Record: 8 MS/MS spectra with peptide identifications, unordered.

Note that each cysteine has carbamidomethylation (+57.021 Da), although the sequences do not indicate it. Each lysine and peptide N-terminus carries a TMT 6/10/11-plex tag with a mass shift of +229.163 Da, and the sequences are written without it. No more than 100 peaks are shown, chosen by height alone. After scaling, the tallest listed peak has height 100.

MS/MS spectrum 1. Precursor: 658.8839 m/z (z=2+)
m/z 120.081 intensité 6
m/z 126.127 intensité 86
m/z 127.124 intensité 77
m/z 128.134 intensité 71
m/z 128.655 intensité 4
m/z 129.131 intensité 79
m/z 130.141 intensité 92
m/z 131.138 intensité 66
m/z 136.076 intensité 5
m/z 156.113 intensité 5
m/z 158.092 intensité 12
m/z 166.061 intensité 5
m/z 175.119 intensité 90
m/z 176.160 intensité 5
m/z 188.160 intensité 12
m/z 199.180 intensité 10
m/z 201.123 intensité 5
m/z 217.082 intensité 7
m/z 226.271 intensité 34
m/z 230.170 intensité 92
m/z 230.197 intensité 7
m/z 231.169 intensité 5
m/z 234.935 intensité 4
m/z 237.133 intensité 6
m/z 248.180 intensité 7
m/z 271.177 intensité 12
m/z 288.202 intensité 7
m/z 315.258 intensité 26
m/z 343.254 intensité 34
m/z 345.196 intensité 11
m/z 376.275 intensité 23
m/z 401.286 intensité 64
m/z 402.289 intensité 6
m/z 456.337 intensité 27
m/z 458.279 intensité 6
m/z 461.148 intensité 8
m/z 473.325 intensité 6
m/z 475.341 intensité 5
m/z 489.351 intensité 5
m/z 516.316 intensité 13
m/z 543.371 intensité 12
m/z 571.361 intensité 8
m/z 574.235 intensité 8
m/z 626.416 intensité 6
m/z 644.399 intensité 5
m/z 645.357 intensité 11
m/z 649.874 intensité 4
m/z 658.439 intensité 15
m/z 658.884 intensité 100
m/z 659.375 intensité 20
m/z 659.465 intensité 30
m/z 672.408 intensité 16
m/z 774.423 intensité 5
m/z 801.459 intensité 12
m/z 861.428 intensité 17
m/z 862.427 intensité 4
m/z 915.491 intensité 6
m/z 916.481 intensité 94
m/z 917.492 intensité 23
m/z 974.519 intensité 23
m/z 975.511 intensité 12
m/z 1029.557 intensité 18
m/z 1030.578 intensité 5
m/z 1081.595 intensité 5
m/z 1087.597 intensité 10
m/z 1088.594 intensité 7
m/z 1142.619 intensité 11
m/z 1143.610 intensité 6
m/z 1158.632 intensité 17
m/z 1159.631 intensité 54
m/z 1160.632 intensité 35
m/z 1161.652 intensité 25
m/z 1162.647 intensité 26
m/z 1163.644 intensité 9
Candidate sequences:
1) LISEEDLLR (0.99)
Formula: C55[13C]4H102N13[15N]O19; Explained intensity: 71%
Assignments: 658.884: prec++; 916.481: b_6+; 230.170: cleaved tag; 130.141: tag reporter; 175.119: y_1+; 126.127: tag reporter; 129.131: tag reporter; 127.124: tag reporter; 128.134: tag reporter; 131.138: tag reporter; 401.286: y_3+; 343.254: b_1+; 456.337: b_2+; 315.258: a_1+; 917.492: b_6+ 13C; 974.519: y_8+; 1029.557: b_7+; 861.428: y_7+; 672.408: b_4+; 516.316: y_4+; 543.371: b_3+; 801.459: b_5+; 158.092: y_1-NH3+; 271.177: y_2-NH3+; 645.357: y_5+; 461.148: internal-SEED; 288.202: y_2+; 217.082: internal-SE; 402.289: y_3+ 13C; 201.123: internal-IS; 649.874: prec-H2O++; 862.427: y_7+ 13C

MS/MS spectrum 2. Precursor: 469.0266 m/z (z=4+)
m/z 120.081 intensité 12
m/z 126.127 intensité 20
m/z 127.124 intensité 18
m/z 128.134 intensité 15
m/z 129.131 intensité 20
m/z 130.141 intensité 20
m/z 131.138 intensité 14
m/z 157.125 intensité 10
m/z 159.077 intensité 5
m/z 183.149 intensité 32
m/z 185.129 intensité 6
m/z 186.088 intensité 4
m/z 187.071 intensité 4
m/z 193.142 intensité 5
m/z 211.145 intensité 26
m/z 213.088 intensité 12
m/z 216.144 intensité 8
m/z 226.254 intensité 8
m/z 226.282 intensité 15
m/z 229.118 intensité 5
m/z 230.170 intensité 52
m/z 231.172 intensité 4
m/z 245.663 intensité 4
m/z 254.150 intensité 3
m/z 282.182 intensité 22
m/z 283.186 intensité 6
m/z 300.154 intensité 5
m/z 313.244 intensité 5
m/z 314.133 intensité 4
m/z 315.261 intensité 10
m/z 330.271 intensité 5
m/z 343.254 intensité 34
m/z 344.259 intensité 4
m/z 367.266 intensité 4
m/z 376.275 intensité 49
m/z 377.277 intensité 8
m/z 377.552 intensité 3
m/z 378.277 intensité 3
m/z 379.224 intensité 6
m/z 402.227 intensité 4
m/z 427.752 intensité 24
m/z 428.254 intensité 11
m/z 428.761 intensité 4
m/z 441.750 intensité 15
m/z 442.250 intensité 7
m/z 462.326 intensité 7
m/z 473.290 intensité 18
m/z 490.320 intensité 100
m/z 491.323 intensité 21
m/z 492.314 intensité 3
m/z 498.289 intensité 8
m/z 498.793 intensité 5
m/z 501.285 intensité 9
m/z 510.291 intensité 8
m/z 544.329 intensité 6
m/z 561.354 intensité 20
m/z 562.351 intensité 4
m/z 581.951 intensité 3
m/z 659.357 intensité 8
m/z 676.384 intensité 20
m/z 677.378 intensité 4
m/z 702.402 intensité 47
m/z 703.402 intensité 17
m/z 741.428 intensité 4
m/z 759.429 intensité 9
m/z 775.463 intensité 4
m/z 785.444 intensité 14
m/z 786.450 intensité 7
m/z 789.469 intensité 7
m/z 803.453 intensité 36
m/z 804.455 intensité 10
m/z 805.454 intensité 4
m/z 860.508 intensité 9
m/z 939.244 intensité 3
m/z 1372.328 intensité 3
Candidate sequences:
1) LFPDTPLALDANK (0.99)
Formula: C81[13C]8H143N17[15N]2O24; Explained intensity: 80%
Assignments: 490.320: b_2+; 230.170: cleaved tag; 376.275: y_1+; 702.402: b_4+; 803.453: b_5+; 343.254: b_1+; 183.149: internal-PL-CO; 211.145: internal-PL; 282.182: internal-PLA; 491.323: b_2+ 13C; 676.384: y_4+; 129.131: tag reporter; 130.141: tag reporter; 126.127: tag reporter; 561.354: y_3+; 473.290: y_2-NH3+; 127.124: tag reporter; 703.402: b_4+ 13C; 128.134: tag reporter; 131.138: tag reporter; 785.444: b_5-H2O+; 120.081: imm(F); 213.088: internal-PD; 804.455: b_5+ 13C; 315.261: a_1+; 860.508: y_6+; 377.277: y_1+ 13C; 510.291: internal-PLALD; 659.357: y_4-NH3+; 789.469: y_5+; 786.450: b_5-H2O+ 13C; 462.326: a_2+; 283.186: internal-PLA 13C; 544.329: y_3-NH3+; 185.129: internal-LA; 229.118: internal-LD; 159.077: internal-DA-CO; 300.154: internal-ALD; 245.663: y_2++; 186.088: internal-AN; 805.454: b_5+ 13C2; 187.071: internal-DA; 314.133: internal-PDT; 231.172: cleaved tag 13C; 344.259: b_1+ 13C; 378.277: y_1+ 13C2

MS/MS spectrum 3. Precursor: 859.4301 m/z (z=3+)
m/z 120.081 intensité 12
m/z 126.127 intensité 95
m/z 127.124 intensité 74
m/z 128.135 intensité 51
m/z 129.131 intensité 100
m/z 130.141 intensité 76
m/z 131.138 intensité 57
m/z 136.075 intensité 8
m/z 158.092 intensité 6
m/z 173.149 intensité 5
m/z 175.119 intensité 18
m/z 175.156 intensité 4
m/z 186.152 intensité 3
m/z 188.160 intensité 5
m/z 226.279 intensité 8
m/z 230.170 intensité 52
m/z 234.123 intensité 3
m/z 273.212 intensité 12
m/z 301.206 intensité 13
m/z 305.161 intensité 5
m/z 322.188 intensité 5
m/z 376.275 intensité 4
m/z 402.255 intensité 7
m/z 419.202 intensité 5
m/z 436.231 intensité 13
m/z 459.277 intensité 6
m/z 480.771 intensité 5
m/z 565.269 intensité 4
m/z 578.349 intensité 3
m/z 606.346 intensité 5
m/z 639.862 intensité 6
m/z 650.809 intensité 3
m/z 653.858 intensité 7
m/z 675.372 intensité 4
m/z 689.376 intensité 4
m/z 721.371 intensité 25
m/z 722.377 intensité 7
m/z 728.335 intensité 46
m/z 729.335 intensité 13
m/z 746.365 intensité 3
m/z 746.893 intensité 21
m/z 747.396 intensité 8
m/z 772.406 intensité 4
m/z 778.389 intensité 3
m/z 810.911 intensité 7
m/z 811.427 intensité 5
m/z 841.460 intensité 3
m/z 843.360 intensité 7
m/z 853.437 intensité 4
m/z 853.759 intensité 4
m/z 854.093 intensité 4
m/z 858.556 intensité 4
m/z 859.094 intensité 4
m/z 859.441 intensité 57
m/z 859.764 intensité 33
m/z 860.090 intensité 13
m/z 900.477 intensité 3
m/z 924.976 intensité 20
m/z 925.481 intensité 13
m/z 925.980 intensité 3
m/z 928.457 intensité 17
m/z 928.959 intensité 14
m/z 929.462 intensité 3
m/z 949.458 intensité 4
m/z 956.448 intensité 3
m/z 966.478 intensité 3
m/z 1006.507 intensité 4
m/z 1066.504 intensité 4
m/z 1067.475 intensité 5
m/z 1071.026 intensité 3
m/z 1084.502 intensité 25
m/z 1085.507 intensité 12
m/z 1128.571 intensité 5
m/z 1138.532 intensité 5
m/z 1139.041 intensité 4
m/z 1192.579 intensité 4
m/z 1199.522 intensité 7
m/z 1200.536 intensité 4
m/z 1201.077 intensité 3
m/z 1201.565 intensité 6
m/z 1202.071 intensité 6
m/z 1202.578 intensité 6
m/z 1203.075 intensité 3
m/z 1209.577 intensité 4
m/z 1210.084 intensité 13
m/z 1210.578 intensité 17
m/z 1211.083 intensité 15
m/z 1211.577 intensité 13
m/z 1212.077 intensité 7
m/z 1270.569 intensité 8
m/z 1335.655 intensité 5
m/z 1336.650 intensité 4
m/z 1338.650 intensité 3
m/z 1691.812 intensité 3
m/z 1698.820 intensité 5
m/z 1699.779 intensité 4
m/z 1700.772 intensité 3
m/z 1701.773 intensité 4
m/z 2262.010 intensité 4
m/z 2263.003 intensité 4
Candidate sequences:
1) ATGFDGGNKADQLDYENFR (0.99)
Formula: C107[13C]8H172N28[15N]2O37; Explained intensity: 76%
Assignments: 129.131: tag reporter; 126.127: tag reporter; 130.141: tag reporter; 127.124: tag reporter; 131.138: tag reporter; 230.170: cleaved tag; 128.135: tag reporter; 728.335: y_5+; 1084.502: y_8+; 721.371: b_5+; 746.893: b_11++; 924.976: b_14++; 175.119: y_1+; 928.457: y_14++; 928.959: y_14++ 13C; 729.335: y_5+ 13C; 925.481: b_14++ 13C; 301.206: b_1+; 436.231: y_3+; 273.212: a_1+; 120.081: imm(F); 1085.507: y_8+ 13C; 747.396: b_11++ 13C; 1270.569: y_10+; 136.075: imm(Y); 1199.522: y_9+; 843.360: y_6+; 722.377: b_5+ 13C; 402.255: b_2+; 810.911: b_12++; 653.858: b_9++; 1202.578: b_18++ 13C2; 1201.565: b_18++; 459.277: b_3+; 158.092: y_1-NH3+; 1202.071: b_18++ 13C; 1067.475: y_8-NH3+; 322.188: y_2+; 1138.532: y_18++; 305.161: y_2-NH3+; 419.202: y_3-NH3+; 606.346: b_4+; 1139.041: y_18++ 13C; 565.269: y_4+; 689.376: b_10++; 949.458: b_8+; 853.759: prec-NH3+++; 1006.507: b_15++; 853.437: prec-H2O+++; 1192.579: b_18-H2O++; 1066.504: y_8-H2O+; 854.093: prec-NH3+++ 13C; 1203.075: b_18++ 13C3; 578.349: a_4+; 929.462: y_14++ 13C2; 925.980: b_14++ 13C2; 956.448: y_7+; 778.389: b_6+; 1071.026: b_16++

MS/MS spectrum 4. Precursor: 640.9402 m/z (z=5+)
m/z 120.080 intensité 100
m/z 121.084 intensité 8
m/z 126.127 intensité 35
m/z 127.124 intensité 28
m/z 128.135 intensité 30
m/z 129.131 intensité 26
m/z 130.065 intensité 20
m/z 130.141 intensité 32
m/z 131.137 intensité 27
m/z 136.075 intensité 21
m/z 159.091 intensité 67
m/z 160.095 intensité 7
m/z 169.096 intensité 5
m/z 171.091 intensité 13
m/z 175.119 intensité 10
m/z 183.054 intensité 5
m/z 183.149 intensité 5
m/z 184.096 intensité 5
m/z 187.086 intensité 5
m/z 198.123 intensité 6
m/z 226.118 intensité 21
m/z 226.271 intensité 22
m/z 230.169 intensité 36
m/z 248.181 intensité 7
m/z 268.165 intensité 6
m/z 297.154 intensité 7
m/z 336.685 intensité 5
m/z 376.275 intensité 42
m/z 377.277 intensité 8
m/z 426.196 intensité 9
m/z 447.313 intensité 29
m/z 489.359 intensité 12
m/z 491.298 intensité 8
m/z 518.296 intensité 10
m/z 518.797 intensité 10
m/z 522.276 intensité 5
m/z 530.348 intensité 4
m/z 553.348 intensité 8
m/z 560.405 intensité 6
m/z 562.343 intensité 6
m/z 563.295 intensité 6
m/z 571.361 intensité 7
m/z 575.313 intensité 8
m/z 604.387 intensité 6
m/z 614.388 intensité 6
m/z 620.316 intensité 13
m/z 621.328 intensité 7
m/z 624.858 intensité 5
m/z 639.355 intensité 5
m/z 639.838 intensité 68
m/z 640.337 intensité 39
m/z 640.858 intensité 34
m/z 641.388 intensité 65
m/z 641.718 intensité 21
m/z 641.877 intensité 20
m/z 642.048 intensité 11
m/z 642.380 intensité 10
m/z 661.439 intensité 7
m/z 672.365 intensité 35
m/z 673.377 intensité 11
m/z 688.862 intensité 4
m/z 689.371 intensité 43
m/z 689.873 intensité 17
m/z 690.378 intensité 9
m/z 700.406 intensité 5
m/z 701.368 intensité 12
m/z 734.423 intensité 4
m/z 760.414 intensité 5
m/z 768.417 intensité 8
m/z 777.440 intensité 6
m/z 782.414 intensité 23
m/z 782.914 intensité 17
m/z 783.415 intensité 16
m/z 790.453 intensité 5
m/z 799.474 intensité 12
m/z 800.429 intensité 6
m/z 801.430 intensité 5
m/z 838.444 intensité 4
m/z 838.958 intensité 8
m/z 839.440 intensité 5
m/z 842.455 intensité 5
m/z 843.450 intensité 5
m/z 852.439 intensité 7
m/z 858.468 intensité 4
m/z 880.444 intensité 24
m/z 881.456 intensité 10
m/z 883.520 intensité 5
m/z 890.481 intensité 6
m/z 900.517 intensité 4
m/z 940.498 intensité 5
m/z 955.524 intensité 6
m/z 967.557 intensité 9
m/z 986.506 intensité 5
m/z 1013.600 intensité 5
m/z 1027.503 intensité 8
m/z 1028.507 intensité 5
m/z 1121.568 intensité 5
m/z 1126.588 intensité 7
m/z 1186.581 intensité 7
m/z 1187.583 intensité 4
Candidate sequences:
1) EKFGDQDVWILPQAEWQPGETLR (0.99)
Formula: C141[13C]8H224N34[15N]2O42; Explained intensity: 44%
Assignments: 120.080: imm(F); 159.091: imm(W); 689.371: b_8++; 230.169: cleaved tag; 126.127: tag reporter; 672.365: y_6+; 130.141: tag reporter; 128.135: tag reporter; 127.124: tag reporter; 131.137: tag reporter; 129.131: tag reporter; 782.414: b_9++; 782.914: b_9++ 13C; 689.873: b_8++ 13C; 783.415: b_9++ 13C2; 175.119: y_1+; 518.296: y_4+; 426.196: internal-PQAE; 690.378: b_8++ 13C2; 121.084: imm(F) 13C; 575.313: y_5+; 838.958: b_10++; 297.154: internal-PQA; 160.095: imm(W) 13C; 1186.581: y_10+; 800.429: y_7+; 336.685: y_6++; 986.506: y_8+; 801.430: y_7+ 13C; 1187.583: y_10+ 13C

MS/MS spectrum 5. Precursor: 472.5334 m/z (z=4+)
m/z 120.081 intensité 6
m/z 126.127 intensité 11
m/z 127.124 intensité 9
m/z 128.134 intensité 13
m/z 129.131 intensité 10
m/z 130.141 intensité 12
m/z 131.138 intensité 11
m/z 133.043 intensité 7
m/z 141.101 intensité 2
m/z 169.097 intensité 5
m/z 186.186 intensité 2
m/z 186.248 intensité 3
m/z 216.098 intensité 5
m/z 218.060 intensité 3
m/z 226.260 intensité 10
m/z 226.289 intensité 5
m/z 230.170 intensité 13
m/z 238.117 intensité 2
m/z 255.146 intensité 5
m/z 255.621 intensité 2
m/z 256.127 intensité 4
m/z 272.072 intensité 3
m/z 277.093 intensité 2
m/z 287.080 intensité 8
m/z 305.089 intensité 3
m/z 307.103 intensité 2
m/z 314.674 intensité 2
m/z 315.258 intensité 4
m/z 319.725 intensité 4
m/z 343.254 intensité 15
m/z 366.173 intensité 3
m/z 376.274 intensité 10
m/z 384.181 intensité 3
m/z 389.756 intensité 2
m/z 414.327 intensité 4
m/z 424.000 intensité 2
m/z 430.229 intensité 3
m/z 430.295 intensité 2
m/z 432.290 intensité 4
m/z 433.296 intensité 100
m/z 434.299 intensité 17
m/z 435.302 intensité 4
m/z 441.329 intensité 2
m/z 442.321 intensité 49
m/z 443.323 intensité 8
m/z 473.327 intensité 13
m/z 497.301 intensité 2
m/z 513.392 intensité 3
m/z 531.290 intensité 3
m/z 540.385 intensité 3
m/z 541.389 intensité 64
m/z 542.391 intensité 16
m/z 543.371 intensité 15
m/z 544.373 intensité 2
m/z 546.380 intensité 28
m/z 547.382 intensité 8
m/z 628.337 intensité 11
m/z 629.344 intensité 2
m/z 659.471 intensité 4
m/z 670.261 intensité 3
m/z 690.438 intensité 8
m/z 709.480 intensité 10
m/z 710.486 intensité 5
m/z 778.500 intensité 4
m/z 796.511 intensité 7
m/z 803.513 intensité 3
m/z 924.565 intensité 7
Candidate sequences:
1) LVVPASQCGSLIGK (0.99)
Formula: C78[13C]8H149N19[15N]2O23S; Explained intensity: 78%
Assignments: 433.296: y_2+; 541.389: b_3+; 442.321: b_2+; 546.380: y_3+; 434.299: y_2+ 13C; 542.391: b_3+ 13C; 343.254: b_1+; 128.134: tag reporter; 230.170: cleaved tag; 130.141: tag reporter; 126.127: tag reporter; 131.138: tag reporter; 376.274: y_1+; 129.131: tag reporter; 709.480: b_5+; 127.124: tag reporter; 443.323: b_2+ 13C; 287.080: internal-CGS-H2O; 547.382: y_3+ 13C; 133.043: imm(C(cam)); 796.511: b_6+; 924.565: b_7+; 216.098: internal-SQ; 710.486: b_5+ 13C; 169.097: internal-PA; 256.127: internal-PAS; 414.327: a_2+; 778.500: b_6-H2O+; 315.258: a_1+; 435.302: y_2+ 13C2; 218.060: internal-CG; 513.392: a_3+; 305.089: internal-CGS; 803.513: y_6+; 238.117: internal-PAS-H2O; 141.101: internal-PA-CO

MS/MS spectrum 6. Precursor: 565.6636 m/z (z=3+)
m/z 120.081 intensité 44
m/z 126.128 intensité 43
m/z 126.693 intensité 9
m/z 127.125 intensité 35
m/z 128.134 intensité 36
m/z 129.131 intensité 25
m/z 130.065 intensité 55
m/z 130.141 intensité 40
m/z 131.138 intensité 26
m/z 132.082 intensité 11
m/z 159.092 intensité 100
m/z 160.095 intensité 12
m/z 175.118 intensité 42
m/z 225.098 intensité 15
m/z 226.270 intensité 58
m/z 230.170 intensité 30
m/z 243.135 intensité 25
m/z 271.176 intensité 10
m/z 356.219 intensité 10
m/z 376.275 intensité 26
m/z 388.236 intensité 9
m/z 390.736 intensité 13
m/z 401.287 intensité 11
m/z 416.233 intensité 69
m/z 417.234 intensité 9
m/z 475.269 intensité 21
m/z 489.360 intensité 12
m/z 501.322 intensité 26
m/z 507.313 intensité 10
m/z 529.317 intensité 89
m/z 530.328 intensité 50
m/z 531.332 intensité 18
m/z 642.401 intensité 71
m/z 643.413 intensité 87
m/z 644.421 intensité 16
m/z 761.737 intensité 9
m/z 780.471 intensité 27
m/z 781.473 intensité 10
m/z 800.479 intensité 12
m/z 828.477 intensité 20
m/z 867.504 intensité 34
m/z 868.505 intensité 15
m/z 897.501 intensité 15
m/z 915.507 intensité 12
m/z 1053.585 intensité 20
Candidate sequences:
1) GEILWSHLELLR (0.99)
Formula: C76[13C]4H128N19[15N]O20; Explained intensity: 80%
Assignments: 159.092: imm(W); 529.317: b_3+; 643.413: y_5+; 642.401: b_4+; 416.233: b_2+; 530.328: y_4+; 126.128: tag reporter; 175.118: y_1+; 130.141: tag reporter; 128.134: tag reporter; 127.125: tag reporter; 867.504: y_7+; 230.170: cleaved tag; 780.471: y_6+; 501.322: a_3+; 131.138: tag reporter; 243.135: internal-EI; 129.131: tag reporter; 1053.585: y_8+; 828.477: b_5+; 531.332: y_4+ 13C; 644.421: y_5+ 13C; 225.098: internal-SH; 897.501: b_6-H2O+; 868.505: y_7+ 13C; 390.736: y_6++; 160.095: imm(W) 13C; 915.507: b_6+; 401.287: y_3+; 356.219: internal-EIL; 781.473: y_6+ 13C; 271.176: y_2-NH3+; 388.236: a_2+; 417.234: b_2+ 13C

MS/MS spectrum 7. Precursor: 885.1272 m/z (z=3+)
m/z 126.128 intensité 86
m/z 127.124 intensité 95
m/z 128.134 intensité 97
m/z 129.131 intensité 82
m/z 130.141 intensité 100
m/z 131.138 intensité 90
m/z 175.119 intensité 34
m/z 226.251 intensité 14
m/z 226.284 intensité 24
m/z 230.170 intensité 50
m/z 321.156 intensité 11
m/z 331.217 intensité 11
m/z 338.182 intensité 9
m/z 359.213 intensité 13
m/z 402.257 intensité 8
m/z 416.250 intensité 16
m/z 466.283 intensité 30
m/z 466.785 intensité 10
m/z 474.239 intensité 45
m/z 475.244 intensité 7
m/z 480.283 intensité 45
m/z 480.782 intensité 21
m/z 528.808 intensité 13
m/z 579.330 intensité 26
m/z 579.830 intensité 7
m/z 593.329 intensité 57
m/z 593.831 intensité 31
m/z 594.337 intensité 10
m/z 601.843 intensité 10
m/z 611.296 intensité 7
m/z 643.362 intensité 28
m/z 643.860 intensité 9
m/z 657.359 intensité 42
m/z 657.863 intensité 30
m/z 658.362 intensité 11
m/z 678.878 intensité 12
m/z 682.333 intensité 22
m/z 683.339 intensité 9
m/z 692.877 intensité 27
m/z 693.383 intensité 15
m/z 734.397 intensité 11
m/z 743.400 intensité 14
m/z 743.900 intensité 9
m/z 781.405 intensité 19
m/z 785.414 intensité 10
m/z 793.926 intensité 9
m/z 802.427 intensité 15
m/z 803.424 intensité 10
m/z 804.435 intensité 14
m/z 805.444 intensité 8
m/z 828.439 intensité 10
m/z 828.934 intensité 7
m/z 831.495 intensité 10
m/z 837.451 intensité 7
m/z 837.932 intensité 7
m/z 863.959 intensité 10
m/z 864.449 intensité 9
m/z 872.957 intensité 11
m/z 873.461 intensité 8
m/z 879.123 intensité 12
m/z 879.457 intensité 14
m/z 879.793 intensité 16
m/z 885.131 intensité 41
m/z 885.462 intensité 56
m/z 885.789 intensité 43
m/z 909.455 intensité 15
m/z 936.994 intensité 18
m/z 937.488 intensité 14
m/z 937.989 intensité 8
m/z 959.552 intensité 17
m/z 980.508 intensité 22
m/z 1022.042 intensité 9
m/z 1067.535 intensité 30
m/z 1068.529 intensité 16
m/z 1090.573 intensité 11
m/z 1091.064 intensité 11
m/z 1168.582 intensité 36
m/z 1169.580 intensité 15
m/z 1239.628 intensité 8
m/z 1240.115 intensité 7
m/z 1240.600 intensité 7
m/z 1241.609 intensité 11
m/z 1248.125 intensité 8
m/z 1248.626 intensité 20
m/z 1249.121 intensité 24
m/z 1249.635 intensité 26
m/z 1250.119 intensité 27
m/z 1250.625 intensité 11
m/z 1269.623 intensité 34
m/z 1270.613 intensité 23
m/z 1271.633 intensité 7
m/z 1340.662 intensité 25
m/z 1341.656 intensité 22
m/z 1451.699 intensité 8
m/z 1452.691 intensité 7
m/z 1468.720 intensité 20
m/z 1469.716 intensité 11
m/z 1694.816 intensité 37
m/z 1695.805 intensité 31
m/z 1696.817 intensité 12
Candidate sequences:
1) EDKQPEQATTSAQVACLYR (0.99)
Formula: C107[13C]8H187N29[15N]2O38S; Explained intensity: 79%
Assignments: 130.141: tag reporter; 128.134: tag reporter; 127.124: tag reporter; 131.138: tag reporter; 126.128: tag reporter; 129.131: tag reporter; 593.329: b_6++; 885.462: prec+++ 13C; 230.170: cleaved tag; 474.239: b_2+; 480.283: b_4++; 885.789: prec+++ 13C2; 657.359: b_7++; 885.131: prec+++; 1694.816: y_15+; 1168.582: y_10+; 175.119: y_1+; 1269.623: y_11+; 593.831: b_6++ 13C; 1067.535: y_9+; 657.863: b_7++ 13C; 692.877: b_8++; 1340.662: y_12+; 980.508: y_8+; 1341.656: y_12+ 13C; 682.333: y_5+; 480.782: b_4++ 13C; 1468.720: y_13+; 781.405: y_6+; 936.994: b_13++; 959.552: b_4+; 879.793: prec-H2O+++ 13C2; 416.250: b_3++; 1169.580: y_10+ 13C; 693.383: b_8++ 13C; 909.455: y_7+; 937.488: b_13++ 13C; 743.400: b_9++; 879.457: prec-H2O+++ 13C; 528.808: b_5++; 359.213: b_1+; 879.123: prec-H2O+++; 331.217: a_1+; 321.156: y_2-NH3+; 1469.716: y_13+ 13C; 1090.573: y_17++; 872.957: b_12++; 658.362: b_7++ 13C2; 734.397: b_9-H2O++; 831.495: b_3+; 594.337: b_6++ 13C2; 863.959: b_12-H2O++; 828.439: b_11-H2O++; 785.414: b_10-NH3++; 743.900: b_9++ 13C; 793.926: b_10++; 338.182: y_2+; 864.449: b_12-NH3++; 1022.042: b_15++; 683.339: y_5+ 13C; 873.461: b_12++ 13C; 937.989: b_13++ 13C2; 1451.699: y_13-NH3+; 475.244: b_2+ 13C; 828.934: b_11-H2O++ 13C; 1452.691: y_13-NH3+ 13C; 611.296: y_4+; 837.451: b_11++

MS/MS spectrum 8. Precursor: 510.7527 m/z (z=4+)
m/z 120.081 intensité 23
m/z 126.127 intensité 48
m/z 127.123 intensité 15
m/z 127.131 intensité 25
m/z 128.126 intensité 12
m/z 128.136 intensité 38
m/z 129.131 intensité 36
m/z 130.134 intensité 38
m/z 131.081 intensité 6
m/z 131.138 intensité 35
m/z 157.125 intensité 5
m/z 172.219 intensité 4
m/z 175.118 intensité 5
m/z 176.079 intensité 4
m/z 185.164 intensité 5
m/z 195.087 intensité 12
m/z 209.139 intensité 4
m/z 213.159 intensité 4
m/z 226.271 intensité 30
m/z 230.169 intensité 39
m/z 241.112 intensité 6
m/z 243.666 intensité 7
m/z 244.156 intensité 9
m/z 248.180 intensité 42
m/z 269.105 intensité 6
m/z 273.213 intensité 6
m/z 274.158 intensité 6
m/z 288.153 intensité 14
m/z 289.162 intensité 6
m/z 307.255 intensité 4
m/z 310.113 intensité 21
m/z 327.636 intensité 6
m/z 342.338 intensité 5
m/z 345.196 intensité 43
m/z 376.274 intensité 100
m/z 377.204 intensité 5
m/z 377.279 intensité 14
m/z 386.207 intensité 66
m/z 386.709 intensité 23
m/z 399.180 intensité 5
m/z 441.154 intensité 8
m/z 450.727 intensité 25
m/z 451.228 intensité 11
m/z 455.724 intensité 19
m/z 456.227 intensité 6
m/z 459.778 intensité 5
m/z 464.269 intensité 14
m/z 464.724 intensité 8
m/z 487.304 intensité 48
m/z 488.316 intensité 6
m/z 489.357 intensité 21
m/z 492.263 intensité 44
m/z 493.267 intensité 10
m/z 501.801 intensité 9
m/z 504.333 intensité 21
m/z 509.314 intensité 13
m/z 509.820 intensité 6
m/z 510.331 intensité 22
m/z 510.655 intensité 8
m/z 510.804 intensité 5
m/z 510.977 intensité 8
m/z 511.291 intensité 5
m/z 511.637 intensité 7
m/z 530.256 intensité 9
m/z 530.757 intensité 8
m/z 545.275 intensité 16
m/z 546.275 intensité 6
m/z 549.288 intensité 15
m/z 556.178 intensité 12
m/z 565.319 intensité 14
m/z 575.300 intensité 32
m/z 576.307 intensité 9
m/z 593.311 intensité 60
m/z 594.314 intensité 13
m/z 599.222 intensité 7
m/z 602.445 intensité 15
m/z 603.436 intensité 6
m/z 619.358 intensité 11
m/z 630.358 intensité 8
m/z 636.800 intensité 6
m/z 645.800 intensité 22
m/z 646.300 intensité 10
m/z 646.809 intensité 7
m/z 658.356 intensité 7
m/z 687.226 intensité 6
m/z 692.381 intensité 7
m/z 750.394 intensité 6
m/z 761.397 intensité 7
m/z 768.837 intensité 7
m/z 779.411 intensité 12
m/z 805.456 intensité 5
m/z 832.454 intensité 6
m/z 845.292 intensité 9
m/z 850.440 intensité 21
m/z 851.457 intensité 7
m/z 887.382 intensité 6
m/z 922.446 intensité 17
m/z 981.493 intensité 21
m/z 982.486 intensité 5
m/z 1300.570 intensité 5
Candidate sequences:
1) DFTVSAMHGDMDQK (0.99)
Formula: C81[13C]8H140N20[15N]2O28S2; Explained intensity: 62%
Assignments: 376.274: y_1+; 593.311: b_3+; 487.304: y_2-NH3+; 126.127: tag reporter; 492.263: b_2+; 345.196: b_1+; 230.169: cleaved tag; 128.136: tag reporter; 130.134: tag reporter; 129.131: tag reporter; 131.138: tag reporter; 575.300: b_3-H2O+; 127.131: tag reporter; 120.081: imm(F); 645.800: b_10++; 504.333: y_2+; 850.440: b_6+; 310.113: internal-HGD; 981.493: b_7+; 922.446: y_6+; 127.123: tag reporter; 288.153: internal-TVS; 377.279: y_1+ 13C; 565.319: a_3+; 464.269: a_2+; 594.314: b_3+ 13C; 779.411: b_5+; 128.126: tag reporter; 195.087: internal-HG; 619.358: y_3+; 646.300: b_10++ 13C; 493.267: b_2+ 13C; 576.307: b_3-H2O+ 13C; 244.156: y_2-NH3++; 530.256: y_7++; 441.154: internal-MHGD; 530.757: y_7++ 13C; 761.397: b_5-H2O+; 768.837: b_12++; 692.381: b_4+; 750.394: y_4+; 636.800: b_10-H2O++; 269.105: internal-MH; 241.112: internal-MH-CO

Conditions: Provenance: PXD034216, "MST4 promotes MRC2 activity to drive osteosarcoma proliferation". The sample analysed here came from Homo sapiens. Peptides were produced with trypsin as the protease. The fragmentation method was HCD, and the measurements were made on Orbitrap Fusion.